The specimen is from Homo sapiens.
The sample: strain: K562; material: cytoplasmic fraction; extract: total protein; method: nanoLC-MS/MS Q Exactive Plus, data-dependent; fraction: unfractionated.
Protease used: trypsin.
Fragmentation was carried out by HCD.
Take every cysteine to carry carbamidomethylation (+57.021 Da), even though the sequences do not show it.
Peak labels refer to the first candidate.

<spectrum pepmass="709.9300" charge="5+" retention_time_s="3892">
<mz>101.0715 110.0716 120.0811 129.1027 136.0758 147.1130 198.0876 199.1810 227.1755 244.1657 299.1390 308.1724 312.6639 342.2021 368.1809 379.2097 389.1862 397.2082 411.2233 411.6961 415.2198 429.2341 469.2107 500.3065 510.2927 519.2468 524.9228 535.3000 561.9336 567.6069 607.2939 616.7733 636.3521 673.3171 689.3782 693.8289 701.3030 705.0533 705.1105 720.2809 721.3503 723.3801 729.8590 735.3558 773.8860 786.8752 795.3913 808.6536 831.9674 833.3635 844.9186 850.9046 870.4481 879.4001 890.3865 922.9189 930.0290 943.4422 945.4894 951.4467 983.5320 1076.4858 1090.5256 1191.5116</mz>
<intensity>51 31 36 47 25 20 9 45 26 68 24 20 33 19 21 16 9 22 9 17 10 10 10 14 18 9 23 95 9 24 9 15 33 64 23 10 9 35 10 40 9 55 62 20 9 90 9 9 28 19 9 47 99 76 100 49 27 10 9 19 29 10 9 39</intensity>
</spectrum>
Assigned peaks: immonium Q at 101.0715 | immonium H at 110.0716 | immonium F at 120.0811 | y1-H2O at 129.1027 | y1 at 147.1130 | internal-LL-CO at 199.1810 | internal-LL at 227.1755 | y2 at 244.1657 | b3 at 308.1724 | b8++ at 368.1809 | b4 at 379.2097 | b9++ at 411.6961 | b10++ at 469.2107 | b16+++ at 524.9228 | y5 at 535.3000 | b17+++ at 567.6069 | b7 at 607.2939 | b13++ at 616.7733 | y6 at 636.3521 | b14++ at 673.3171 | y12++ at 693.8289 | b15-NH3++ at 721.3503 | y7 at 723.3801 | b15++ at 729.8590 | b8 at 735.3558 | b16++ at 786.8752 | b17++ at 850.9046 | y8 at 870.4481 | y17++ at 879.4001 | b20++ at 951.4467 | y9 at 983.5320
Best candidate: LGHAGGNQSDASHLLNQSGGAGEDCQIFSTPGHPK with an M+1 precursor
Confidence in the match: probable, 85%
Next best: none of these, outside chance, 15%
Mods: only the fixed ones; Chemical formula: C147H226N48O53S; Monoisotopic mass: 3543.6186 Da; Share of listed intensity explained: 64%; Organism: Homo sapiens; Neutral mass: 3544.614 Da (M+1 peak); Order not fixed by the main ion series: L1-H3, G5-N7, A11-H13, A21-E23, D24-Q26, P31-H33